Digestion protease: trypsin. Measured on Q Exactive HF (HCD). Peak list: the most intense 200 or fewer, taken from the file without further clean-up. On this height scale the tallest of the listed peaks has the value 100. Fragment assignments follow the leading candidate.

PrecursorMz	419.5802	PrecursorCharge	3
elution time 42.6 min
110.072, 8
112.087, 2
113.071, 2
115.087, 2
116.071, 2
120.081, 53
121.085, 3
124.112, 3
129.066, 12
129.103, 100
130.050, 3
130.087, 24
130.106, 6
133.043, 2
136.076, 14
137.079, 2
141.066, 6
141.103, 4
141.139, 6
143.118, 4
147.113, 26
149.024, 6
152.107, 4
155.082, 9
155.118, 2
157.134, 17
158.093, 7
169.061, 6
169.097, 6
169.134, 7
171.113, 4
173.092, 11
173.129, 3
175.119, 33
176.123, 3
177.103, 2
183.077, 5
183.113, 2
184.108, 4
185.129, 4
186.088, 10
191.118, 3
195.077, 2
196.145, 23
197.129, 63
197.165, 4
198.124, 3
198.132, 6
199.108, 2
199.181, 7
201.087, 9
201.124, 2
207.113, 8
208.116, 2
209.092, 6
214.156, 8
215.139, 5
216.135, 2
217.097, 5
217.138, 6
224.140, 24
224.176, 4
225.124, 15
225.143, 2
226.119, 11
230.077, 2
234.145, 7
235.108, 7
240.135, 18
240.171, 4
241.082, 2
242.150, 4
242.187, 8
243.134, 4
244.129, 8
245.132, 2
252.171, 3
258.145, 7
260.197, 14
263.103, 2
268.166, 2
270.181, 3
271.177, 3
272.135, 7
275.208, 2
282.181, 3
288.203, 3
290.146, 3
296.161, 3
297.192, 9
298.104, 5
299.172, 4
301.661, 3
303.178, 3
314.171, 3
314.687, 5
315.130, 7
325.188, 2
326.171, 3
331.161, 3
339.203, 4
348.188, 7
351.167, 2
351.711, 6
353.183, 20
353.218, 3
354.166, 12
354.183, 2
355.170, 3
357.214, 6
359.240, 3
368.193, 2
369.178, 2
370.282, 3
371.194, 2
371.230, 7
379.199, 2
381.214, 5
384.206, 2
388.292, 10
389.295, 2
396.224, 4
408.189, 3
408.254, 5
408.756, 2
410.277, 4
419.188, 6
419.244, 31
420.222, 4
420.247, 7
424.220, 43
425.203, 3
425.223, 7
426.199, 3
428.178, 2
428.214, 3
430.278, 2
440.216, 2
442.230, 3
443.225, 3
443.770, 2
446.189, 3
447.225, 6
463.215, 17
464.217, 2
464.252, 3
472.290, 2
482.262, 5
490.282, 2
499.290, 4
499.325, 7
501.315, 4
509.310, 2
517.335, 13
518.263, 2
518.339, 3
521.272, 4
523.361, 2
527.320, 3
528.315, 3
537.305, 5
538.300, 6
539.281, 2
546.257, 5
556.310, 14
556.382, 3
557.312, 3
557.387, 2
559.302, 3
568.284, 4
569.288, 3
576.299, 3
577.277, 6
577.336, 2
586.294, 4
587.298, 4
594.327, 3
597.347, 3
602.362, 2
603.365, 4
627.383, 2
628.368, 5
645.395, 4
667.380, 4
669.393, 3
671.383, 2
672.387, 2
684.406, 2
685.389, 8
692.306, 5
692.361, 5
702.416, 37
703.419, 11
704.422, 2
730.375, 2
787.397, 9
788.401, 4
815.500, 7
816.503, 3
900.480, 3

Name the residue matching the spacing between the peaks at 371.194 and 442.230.
Subtraction gives 71.036, which matches the residue mass of alanine (A) (71.037).

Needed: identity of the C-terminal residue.
Lysine (K)

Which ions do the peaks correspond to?
129.103  y1-H2O
130.087  y1-NH3
130.106  y1-H2O 13C
147.113  y1
214.156  a2
224.140  b2-H2O
225.124  b2-NH3
225.143  b2-H2O 13C
242.150  b2
242.187  y2-H2O
260.197  y2
296.161  int LEA-H2O
299.172  int LGQ
314.171  int LEA
314.687  y5-NH3^2
315.130  int GQE
351.711  y6^2
353.183  b3-H2O
353.218  int EKL-H2O
354.166  b3-NH3
354.183  b3-H2O 13C
355.170  b3-NH3 13C
370.282  y3-H2O
371.194  b3
371.230  int EKL
388.292  y3
389.295  y3 13C
408.254  y7^2
408.756  y7^2 13C
424.220  b4-H2O
425.203  b4-NH3
425.223  b4-H2O 13C
428.214  int LGQE
442.230  b4
443.225  int GQEK
443.770  y8^2
499.290  y9-H2O^2
499.325  y4-H2O
517.335  y4
518.339  y4 13C
537.305  b5-H2O
594.327  b6-H2O
627.383  y5-H2O
628.368  y5-NH3
645.395  y5
684.406  y6-H2O
685.389  y6-NH3
702.416  y6
703.419  y6 13C
704.422  y6 13C2
815.500  y7
816.503  y7 13C

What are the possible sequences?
{"QLEALGQEKLK": "99%"}

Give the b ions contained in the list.
b2, b3 and b4.

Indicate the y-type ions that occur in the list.
y1, y2, y3, y4, y5, y6, y7 and y8.